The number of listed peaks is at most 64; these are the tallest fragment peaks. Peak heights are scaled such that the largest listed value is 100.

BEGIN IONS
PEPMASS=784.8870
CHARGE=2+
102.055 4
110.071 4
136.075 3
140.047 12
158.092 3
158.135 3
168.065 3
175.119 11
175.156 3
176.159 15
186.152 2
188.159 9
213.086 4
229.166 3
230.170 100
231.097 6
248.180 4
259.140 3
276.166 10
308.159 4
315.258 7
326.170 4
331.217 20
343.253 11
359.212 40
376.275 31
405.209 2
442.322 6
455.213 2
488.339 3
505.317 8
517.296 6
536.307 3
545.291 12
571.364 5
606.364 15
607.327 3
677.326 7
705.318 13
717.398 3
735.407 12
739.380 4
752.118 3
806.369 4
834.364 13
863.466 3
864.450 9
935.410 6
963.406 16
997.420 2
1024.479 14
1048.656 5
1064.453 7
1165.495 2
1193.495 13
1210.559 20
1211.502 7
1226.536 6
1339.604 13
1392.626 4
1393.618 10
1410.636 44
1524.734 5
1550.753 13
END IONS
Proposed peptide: (tmt)-EWC(cam)EETEK(tmt)
Assignment confidence: high, 99%
PTMs: a TMT 6/10/11-plex tag on the N-terminus, carbamidomethylation on C3 and a TMT 6/10/11-plex tag on K8
Calculated mass: 1567.7594 Da
Matched intensity: 60%
Cleavages seen: 7 of 7
Source protein: C2 domain-containing protein (NEMVEDRAFT_v1g98802, A7RZG6)
Residues: 1486-1493
Species: Nematostella vectensis
Measured neutral mass: 1567.759 Da
What each peak is:
376.28: y1
505.32: y2
606.36: y3
735.41: y4
864.45: y5
1024.48: y6
1210.56: y7
359.21: b1
545.29: b2
705.32: b3
834.36: b4
963.41: b5
1064.45: b6
1193.50: b7
717.40: y4-H2O
331.22: a1
517.30: a2
677.33: a3
806.37: a4
935.41: a5
1165.50: a7
213.09: int ET-H2O
231.10: int ET
102.06: imm(E)
230.17: whole tag

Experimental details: organism=Nematostella vectensis. Sample conditions: material: decellularized mesoglea (extracellular matrix). Proteolysis was carried out with trypsin. For these measurements the instrument was Q Exactive.